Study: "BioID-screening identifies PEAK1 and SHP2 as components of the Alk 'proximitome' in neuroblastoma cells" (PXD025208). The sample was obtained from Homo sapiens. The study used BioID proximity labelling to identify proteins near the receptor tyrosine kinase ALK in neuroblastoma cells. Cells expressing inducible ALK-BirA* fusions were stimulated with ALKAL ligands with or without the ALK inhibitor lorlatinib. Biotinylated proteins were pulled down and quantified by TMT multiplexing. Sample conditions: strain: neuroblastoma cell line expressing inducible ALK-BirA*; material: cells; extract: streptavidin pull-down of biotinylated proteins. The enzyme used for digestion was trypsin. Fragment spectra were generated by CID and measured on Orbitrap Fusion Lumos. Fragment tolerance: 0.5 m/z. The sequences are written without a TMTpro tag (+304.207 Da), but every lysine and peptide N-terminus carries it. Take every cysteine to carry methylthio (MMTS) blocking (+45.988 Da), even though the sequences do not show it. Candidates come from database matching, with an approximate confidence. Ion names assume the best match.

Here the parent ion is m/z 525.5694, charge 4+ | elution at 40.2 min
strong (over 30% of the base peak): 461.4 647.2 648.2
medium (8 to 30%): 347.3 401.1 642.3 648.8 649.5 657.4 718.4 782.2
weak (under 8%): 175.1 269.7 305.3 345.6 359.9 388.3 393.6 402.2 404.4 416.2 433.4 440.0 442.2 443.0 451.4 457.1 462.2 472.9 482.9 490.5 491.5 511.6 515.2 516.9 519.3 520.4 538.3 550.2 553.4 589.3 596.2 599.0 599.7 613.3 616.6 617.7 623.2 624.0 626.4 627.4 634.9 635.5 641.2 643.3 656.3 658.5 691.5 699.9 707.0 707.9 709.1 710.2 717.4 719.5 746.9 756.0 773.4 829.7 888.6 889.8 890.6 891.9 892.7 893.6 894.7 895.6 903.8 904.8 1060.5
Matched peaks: 520.4 -> y3^2, 634.9 -> y6^2, 691.5 -> y7^2, 461.4 -> y7^3, 756.0 -> y8^2, 829.7 -> y9^2, 442.2 -> b1, 718.4 -> b3, 359.9 -> b3^2, 1060.5 -> b7, 642.3 -> b9^3, 443.0 -> b1 iso1, 719.5 -> b3 iso1
Peptide: HFELGGDKKR
Confidence: 0.99
Modified residues: only the fixed ones; Formula: C76[13C]21H158N20[15N]6O24; Theoretical neutral mass: 2098.2469 Da; Error: +0.8 ppm; Share of listed intensity explained: 19%; Observed mass: 2098.248 Da